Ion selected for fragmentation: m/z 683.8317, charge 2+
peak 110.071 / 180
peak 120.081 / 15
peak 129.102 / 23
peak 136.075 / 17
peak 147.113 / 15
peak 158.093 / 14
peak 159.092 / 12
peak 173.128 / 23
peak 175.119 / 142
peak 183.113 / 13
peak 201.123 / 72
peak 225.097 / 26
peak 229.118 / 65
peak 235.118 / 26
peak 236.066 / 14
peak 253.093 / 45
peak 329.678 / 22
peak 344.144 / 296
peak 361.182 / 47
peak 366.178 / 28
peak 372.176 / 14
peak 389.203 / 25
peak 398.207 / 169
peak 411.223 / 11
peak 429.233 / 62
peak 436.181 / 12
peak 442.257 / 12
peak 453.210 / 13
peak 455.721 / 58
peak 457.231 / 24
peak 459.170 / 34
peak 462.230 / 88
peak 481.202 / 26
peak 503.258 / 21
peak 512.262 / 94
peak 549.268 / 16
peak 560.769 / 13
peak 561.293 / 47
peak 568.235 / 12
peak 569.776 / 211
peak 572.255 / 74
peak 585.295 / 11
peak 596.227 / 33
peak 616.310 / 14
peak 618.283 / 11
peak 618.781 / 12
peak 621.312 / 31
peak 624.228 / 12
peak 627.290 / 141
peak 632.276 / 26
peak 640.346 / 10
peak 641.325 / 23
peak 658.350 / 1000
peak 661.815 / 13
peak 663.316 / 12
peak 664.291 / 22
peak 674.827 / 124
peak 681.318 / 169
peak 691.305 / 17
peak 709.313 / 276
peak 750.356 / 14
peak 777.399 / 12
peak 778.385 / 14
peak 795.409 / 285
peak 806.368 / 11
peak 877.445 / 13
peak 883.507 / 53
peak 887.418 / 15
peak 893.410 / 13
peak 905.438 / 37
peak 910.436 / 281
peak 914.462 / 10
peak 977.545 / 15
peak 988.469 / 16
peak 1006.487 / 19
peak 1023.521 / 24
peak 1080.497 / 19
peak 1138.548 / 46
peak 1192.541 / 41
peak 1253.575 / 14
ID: LDDIDHPVTGER - secure
Monoisotopic mass: 1365.6525 Da
Bond coverage: 10 of 11
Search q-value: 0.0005
Cleavage: one end was not made by the enzyme
What each peak is:
ion	m/z
y1 +R	175.119
y3 +GE	361.182
y4 +T	462.230
y5 +V	561.293
y6 +P	658.350
y6++	329.678
y7 +H	795.409
y7++	398.207
y8 +D	910.436
y8++	455.721
y9 +I	1023.521
y9++	512.262
y10 +D	1138.548
y10++	569.776
y11 +D	1253.575
y11++	627.290
b2 +LD	229.118
b3 +D	344.144
b4 +I	457.231
b5 +D	572.255
b6 +H	709.313
b7 +P	806.368
b8 +V	905.438
b9 +T	1006.487
b11 +GE	1192.541
y1-NH3	158.093
y6-H2O	640.346
y6-NH3	641.325
y7-H2O	777.399
y7-NH3	778.385
y7-H2O++	389.203
y8-NH3	893.410
y9-H2O++	503.258
y10-H2O++	560.769
y11-H2O++	618.283
y11-NH3++	618.781
b6-H2O	691.305
b8-H2O	887.418
b9-H2O	988.469
a2	201.123
a4	429.233
a6	681.318
a8	877.445
precursor-H2O++	674.827
internal-DH-CO	225.097
internal-HP	235.118
internal-DH	253.093
internal-IDH	366.178
internal-DDID	459.170
internal-DIDH	481.202
imm(H)	110.071

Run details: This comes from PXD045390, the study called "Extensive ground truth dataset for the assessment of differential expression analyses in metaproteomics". Protease used: trypsin. Recorded with HCD fragmentation (instrument: Orbitrap Exploris 480).